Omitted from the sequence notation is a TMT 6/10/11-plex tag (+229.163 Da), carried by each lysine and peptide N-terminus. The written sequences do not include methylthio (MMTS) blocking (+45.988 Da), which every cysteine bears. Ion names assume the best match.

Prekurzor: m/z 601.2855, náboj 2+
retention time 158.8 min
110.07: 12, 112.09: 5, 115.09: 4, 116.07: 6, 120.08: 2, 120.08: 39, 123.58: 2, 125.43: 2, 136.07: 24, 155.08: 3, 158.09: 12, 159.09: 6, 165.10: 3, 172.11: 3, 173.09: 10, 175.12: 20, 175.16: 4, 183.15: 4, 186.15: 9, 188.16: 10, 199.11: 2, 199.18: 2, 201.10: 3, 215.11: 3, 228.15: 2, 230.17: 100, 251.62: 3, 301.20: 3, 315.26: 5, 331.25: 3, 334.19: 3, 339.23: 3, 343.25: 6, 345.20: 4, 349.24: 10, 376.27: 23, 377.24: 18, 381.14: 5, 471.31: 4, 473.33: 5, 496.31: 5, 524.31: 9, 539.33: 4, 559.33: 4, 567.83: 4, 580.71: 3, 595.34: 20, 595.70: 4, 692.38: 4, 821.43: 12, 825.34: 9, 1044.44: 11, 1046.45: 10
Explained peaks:
m/z 112.09: imm. R-NH3
m/z 120.08: imm. F
m/z 158.09: y1-NH3
m/z 175.12: y1
m/z 215.11: y2-NH3
m/z 230.17: cleaved tag
m/z 349.24: a1
m/z 377.24: b1
m/z 381.14: y3
m/z 496.31: a2
m/z 524.31: b2
m/z 595.34: b3
m/z 821.43: b5
m/z 825.34: y7
Proposed peptides:
1. FFAPECGR - good, 95%
Mods: only the fixed ones | Calculated monoisotopic mass: 1200.5623 Da | Precursor error: -4.8 ppm | Neutral mass: 1200.556 Da

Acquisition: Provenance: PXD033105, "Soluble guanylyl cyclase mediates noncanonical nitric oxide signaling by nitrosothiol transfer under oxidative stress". Species listed for the study: Mus musculus and Rattus norvegicus. Proteins were proteolysed with trypsin. Note that the instrument was Q Exactive HF.